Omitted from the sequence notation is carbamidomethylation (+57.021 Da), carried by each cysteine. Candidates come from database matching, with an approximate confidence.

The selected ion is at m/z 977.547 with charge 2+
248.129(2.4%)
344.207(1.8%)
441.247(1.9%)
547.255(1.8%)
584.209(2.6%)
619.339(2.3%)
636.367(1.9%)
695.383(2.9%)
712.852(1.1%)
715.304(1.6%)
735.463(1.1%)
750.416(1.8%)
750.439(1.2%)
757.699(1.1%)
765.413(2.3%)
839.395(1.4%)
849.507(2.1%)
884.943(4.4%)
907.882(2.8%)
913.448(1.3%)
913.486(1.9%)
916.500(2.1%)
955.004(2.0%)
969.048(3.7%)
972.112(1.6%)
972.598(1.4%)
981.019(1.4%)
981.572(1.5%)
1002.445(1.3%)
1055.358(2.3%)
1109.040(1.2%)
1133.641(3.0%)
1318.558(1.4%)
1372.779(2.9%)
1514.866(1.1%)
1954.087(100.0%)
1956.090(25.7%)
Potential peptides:
  KPDVPVNAGQVVPAPPAAAR: 90%
PTMs: none
Formula: C87H144N26O25
Calculated mass: 1953.0796 Da
Explained intensity: 62%
Cleavages seen: 7 of 19
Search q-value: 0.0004
Source protein: Mitochondrial NADH:ubiquinone oxidoreductase 32 kDa subunit (Gclp1, Q6S7R7)
Location: 73-92
Taxon: Chlamydomonas reinhardtii
Order not fixed by the main ion series: P2-V4, P5-V6, G9-V11, V12-A14, P15-R20
Fragment matches: 619.339 (b6-NH3); 636.367 (b6); 750.416 (b7); 849.507 (y9); 913.486 (y19²⁺); 969.048 (precursor-NH3²⁺); 1133.641 (y12); 1372.779 (b14); 1514.866 (y16); 1954.087 (precursor)

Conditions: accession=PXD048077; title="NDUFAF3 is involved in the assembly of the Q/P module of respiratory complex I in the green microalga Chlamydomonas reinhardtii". Organism: Chlamydomonas reinhardtii. Experimental condition: material: purified mitochondria; extract: immunoprecipitation eluate. Proteolytic enzyme: trypsin. Acquisition was done on Q Exactive.